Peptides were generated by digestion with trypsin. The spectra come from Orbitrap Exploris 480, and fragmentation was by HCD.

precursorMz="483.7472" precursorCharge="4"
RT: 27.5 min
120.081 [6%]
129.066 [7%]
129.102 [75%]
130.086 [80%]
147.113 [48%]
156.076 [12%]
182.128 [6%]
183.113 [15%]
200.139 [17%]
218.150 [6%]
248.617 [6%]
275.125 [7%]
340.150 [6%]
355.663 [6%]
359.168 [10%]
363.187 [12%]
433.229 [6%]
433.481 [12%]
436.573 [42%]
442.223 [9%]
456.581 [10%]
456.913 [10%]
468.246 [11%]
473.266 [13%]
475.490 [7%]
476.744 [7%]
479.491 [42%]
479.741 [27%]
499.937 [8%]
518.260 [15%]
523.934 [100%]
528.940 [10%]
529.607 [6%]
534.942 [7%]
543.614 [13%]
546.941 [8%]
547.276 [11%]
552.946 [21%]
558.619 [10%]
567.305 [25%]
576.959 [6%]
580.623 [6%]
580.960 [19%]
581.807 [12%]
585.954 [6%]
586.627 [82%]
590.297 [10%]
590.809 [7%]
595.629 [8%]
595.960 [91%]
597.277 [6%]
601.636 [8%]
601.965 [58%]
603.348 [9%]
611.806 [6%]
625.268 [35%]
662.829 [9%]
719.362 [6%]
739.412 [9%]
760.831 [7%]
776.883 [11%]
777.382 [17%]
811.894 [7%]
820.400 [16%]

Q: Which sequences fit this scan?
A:
1. SDRHELRYRQLDSEK: 0.95

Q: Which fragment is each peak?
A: 147.113 y1, 363.187 y3, 719.362 y6, 436.573 y10+++, 433.229 y13++++, 359.168 b3, 248.617 b4++, 625.268 b5, 523.934 b12+++, 552.946 b13+++, 595.960 b14+++, 129.102 y1-H2O, 130.086 y1-NH3, 662.829 b10-NH3++, 776.883 b12-NH3++, 820.400 b13-NH3++, 597.277 a5, 479.491 precursor-NH3++++, 433.481 y13++++ isotope, 479.741 precursor-NH3++++ isotope, 777.382 b12-NH3++ isotope